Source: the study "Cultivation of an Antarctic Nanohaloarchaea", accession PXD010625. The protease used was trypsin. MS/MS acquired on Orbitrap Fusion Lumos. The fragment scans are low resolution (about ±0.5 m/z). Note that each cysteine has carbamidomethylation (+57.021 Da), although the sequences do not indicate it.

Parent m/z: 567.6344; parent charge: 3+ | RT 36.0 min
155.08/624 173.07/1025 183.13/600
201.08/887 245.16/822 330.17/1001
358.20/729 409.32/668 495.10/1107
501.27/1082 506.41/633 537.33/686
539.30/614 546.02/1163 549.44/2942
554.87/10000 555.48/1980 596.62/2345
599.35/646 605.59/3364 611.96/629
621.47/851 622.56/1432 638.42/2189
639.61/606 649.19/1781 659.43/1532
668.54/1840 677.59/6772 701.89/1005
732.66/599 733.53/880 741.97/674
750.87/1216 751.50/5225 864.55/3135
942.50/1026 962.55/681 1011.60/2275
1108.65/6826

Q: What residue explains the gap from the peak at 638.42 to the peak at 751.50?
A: That is a gap of 113.08, so it matches leucine or isoleucine (L/I) (residue mass 113.08).

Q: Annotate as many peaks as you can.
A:
  409.32 y3 +FDK
  537.33 y4 +K
  638.42 y5 +T
  751.50 y6 +L
  864.55 y7 +I
  1011.60 y8 +F
  506.41 y8^2
  1108.65 y9 +P
  554.87 y9^2
  605.59 y10^2 +T
  649.19 y11^2 +S
  677.59 y12^2 +G
  750.87 y13^2 +F
  501.27 y13^3
  201.08 b2 +EA
  245.16 y2-17
  733.53 y6-18
  546.02 y9-18^2
  668.54 y12-18^2
  741.97 y13-18^2
  183.13 b2-18
  330.17 b3-18
  173.07 a2
  639.61 y5 13C

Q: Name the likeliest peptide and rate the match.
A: EAFGSTPFILTKFDK
Posterior probability: 0.99

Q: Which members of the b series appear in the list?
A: b2.

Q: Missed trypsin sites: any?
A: Missed sites: 1, after K12.

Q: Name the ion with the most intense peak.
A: The ion y9^2 gives the peak at m/z 554.87; it corresponds to the last 9 residues (PFILTKFDK), charge 2+.